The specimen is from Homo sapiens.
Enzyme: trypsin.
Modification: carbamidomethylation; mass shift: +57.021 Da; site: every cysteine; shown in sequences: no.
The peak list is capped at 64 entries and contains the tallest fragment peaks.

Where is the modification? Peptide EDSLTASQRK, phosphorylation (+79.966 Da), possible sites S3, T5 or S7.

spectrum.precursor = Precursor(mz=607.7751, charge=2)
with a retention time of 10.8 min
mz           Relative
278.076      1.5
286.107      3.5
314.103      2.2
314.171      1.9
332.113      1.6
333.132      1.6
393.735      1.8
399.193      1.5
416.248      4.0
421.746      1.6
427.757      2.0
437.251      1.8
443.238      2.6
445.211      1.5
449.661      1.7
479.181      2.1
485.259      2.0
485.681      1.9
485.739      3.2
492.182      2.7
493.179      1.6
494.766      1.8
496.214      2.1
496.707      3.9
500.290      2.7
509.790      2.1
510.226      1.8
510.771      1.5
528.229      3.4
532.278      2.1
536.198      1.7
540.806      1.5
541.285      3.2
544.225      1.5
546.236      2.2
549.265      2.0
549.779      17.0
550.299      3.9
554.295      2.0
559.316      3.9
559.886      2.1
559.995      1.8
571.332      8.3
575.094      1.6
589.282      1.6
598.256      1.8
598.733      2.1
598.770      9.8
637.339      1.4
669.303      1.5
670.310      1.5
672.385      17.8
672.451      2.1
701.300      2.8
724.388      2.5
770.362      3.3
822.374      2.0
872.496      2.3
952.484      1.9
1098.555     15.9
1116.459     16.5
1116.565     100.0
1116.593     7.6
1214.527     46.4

The ion evidence from b5 at 546.236 and y5 at 669.303 matches a modified S7 and not a modification on T5. Fits S7, not S3: b3 at 332.113, b5 at 546.236 and y6 at 770.362. Site: S7. Peptide: EDSLTAS(+79.97)QRK.

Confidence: 99%
What each peak is:
y6-98: 672.385
precursor-18(2+): 598.770
y5-98: 571.332
b5-18: 528.229
y6: 770.362
y8(2+): 485.739
y4-98: 500.290
y8-98: 872.496
b3-18: 314.103
b5: 546.236
b3: 332.113
y5: 669.303